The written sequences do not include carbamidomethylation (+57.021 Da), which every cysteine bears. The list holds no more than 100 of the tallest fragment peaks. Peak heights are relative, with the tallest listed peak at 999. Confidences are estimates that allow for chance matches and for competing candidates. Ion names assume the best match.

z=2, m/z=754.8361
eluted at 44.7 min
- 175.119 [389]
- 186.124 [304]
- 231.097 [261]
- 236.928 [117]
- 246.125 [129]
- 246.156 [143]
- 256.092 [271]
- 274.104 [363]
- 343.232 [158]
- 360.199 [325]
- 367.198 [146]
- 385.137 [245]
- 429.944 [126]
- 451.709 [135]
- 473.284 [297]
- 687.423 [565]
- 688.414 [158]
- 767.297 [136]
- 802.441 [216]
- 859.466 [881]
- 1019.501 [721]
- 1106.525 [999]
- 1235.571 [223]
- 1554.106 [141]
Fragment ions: y10 = 1106.525 | y8 = 859.466 | y9 = 1019.501 | y6 = 687.423 | y1 = 175.119 | b3 = 274.104 | y3 = 360.199 | y4 = 473.284 | b3-H2O = 256.092 | internal-TE = 231.097 | b4-H2O = 385.137 | y11 = 1235.571 | y7 = 802.441 | y2 = 246.156
Likeliest peptide: GDTESCGDTLLNAR
Estimated confidence: confident, 99%
Competing matches: none
Calculated monoisotopic mass: 1507.6573 Da
Backbone bonds with an ion: 10 of 13
Source protein: Transmembrane protein (Rmet_1074, Q1LPG6)
Protein positions: 89-102
Taxon: Cupriavidus metallidurans
Order not fixed by the main ion series: G1-T3, T9-L10

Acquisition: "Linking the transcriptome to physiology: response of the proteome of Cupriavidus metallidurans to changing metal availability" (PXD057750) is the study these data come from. The sample material stems from Cupriavidus metallidurans CH34. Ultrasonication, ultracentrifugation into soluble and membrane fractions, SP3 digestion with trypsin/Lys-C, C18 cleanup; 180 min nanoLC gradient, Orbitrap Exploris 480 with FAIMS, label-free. Sample conditions: medium: Tris-buffered mineral salt medium with sodium gluconate. Proteolysis: trypsin. MS/MS on Orbitrap Exploris 480, fragmentation by HCD.